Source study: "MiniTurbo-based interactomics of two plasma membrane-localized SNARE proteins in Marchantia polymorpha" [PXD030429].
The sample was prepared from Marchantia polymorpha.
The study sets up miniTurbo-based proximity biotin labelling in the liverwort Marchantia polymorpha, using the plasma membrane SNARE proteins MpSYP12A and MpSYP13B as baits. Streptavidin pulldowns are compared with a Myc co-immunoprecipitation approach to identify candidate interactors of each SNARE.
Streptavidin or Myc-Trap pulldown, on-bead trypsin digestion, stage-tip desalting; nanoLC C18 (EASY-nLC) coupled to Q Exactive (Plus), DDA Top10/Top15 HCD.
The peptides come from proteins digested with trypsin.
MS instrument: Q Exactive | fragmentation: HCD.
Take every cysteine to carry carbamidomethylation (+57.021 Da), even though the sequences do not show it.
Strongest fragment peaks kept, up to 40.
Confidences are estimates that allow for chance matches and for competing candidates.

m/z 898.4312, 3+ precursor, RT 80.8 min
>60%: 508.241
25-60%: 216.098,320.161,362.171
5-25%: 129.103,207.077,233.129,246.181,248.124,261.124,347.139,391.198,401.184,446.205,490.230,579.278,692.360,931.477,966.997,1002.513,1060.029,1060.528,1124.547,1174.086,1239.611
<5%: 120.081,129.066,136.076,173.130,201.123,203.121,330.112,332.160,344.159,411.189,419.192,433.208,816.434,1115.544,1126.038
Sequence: TNMVEDAATEGEGELEKNTLSVEVK
P(correct): 90%
Formula: C111H185N29O46S; Calculated mass: 2692.2749 Da; Share of listed intensity explained: 34%; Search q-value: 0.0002; Order not fixed by the main ion series: T1-N2, T9-E10, G11-E23, V24-K25
Assigned peaks: 216.098 -> b2 | 347.139 -> b3 | 1124.547 -> y21 2+ | 1060.528 -> y20 2+ M+1 | 1174.086 -> y22 2+ | 966.997 -> y18 2+ | 1060.029 -> y20 2+ | 931.477 -> y17 2+ | 1002.513 -> y19 2+ | 1239.611 -> y23 2+ | 446.205 -> b4 | 129.103 -> y1-H2O | 246.181 -> y2 | 816.434 -> y15 2+ | 1115.544 -> y21-H2O 2+ | 330.112 -> b3-NH3